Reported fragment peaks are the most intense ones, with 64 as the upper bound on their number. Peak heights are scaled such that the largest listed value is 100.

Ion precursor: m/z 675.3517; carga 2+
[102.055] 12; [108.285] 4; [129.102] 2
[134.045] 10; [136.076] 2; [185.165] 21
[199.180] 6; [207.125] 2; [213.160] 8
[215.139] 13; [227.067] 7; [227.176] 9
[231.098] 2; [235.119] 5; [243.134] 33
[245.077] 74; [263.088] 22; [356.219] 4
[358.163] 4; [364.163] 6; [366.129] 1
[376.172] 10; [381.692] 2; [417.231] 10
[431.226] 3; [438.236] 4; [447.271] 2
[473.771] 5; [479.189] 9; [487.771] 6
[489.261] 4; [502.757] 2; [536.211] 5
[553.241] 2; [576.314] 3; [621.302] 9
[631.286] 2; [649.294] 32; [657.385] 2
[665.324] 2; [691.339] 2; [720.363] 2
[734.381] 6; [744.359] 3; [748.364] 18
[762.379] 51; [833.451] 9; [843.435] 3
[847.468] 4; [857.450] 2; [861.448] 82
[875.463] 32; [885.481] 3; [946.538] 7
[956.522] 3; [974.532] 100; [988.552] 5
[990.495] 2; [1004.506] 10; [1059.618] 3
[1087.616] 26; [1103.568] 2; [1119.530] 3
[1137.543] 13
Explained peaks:
134.045 → y(1)
263.088 → y(2)
376.172 → y(3)
489.261 → y(4)
1137.543 → y(10)
213.160 → b(2)
447.271 → b(4)
576.314 → b(5)
691.339 → b(6)
748.364 → b(7)
861.448 → b(8)
431.226 → b(8)^2+
974.532 → b(9)
487.771 → b(9)^2+
1087.616 → b(10)
245.077 → y(2)-18
358.163 → y(3)-18
1119.530 → y(10)-18
843.435 → b(8)-18
956.522 → b(9)-18
185.165 → a(2)
833.451 → a(8)
946.538 → a(9)
1059.618 → a(10)
199.180 → internal LL-28
207.125 → internal PH-28
215.139 → internal LE-28
227.176 → internal LL
235.119 → internal PH
243.134 → internal LE
356.219 → internal LLE
364.163 → internal PHE
479.189 → internal PHED
536.211 → internal PHEDG
649.294 → internal PHEDGL
102.055 → Imm-E
Suggested sequence: VIPHEDGLLLED
Conf.: about even, 50%
Could also be: VIPHEDGILLED (about even, 50%)

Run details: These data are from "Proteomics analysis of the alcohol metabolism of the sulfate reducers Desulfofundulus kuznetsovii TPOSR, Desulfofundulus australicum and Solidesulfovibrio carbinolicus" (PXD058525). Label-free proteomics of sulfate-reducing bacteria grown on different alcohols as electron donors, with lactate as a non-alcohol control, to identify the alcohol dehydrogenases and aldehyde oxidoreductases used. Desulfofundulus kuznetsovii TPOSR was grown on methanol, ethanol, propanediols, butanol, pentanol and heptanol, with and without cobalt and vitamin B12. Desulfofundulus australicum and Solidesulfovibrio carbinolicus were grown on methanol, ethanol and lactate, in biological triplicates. The digestion used trypsin. Fragmentation: HCD; instrument: Orbitrap Exploris 480.